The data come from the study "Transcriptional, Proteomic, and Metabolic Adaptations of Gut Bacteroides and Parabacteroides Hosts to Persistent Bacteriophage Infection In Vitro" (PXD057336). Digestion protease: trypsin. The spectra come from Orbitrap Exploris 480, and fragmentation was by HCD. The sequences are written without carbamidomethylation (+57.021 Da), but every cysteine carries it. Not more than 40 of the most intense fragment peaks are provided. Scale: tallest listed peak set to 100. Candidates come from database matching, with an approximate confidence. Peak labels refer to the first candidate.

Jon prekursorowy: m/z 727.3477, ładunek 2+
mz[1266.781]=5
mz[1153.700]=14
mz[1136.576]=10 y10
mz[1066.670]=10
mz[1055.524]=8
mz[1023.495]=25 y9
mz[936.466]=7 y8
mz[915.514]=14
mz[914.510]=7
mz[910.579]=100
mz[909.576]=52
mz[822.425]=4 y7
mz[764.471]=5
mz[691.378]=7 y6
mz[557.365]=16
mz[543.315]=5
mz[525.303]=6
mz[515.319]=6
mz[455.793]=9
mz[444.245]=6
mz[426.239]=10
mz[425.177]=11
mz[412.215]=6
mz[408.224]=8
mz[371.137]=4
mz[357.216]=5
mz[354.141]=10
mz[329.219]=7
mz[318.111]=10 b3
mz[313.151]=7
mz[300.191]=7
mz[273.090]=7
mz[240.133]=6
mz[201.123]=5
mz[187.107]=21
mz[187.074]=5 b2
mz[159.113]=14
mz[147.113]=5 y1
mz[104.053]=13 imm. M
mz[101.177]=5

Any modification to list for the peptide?
No.

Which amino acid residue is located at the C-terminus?
That is lysine (K).

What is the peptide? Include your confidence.
DAMLSNMACSLIK
Est. probability: 0.99